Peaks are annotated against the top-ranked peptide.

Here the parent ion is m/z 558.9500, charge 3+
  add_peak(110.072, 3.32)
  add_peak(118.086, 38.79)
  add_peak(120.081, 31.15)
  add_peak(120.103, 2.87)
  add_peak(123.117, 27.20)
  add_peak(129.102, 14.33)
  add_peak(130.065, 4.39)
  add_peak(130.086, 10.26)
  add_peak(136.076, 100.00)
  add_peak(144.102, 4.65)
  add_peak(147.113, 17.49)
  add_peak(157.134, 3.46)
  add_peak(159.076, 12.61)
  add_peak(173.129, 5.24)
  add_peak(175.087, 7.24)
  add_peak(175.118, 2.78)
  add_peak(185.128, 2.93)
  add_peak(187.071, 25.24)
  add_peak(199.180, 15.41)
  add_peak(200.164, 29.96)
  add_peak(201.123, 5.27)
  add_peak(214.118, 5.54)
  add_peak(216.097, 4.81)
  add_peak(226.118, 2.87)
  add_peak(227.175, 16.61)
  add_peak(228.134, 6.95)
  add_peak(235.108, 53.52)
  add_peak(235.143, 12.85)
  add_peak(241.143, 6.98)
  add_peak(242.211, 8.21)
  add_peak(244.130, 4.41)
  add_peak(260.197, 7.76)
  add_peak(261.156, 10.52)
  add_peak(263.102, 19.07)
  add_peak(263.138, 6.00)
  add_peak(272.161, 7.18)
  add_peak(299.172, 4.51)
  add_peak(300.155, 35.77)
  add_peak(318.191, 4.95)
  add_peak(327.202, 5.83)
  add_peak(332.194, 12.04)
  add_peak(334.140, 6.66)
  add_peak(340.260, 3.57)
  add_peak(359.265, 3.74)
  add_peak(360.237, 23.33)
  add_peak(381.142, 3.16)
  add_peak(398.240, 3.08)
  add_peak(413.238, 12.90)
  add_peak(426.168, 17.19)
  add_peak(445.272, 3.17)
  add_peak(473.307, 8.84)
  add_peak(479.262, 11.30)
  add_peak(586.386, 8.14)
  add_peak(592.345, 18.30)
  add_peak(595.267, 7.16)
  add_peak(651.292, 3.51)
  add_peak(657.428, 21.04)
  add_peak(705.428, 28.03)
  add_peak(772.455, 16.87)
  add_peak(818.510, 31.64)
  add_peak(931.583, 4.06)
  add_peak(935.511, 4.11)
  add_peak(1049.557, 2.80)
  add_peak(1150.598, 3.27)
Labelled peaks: y1 147.11, y2 260.20, y3 359.27, y4 473.31, y5 586.39, y6 657.43, y7 772.46, y8 935.51, y9 1049.56, y10 1150.60, b2 263.10, b3 426.17, y1-H2O 129.10, y1-NH3 130.09, a2 235.11, int. ALN 299.17, int. DAL 300.16, int. LNV 327.20, int. ALNV 398.24, imm F 120.08, imm Y 136.08
Candidate sequences:
  DFYVTNYDALNVLK [99%]
Formula: C78H115N17O24
Monoisotopic mass: 1673.8301 Da
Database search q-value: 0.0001
Protein match: Collagen alpha-6(VI) chain (col6a4a, A0AB32TBZ3)
Location: 775-788
Taxon: Danio rerio
Residues the ladder does not order: D1-F2

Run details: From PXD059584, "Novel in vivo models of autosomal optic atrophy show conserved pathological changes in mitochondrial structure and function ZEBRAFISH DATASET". Source species: Danio rerio. Sample conditions: material: larval heads. Digestion of the proteins employed trypsin. Spectrometer: Q Exactive. Multiply charged fragments may be listed at their singly charged m/z, since the data were charge-deconvoluted.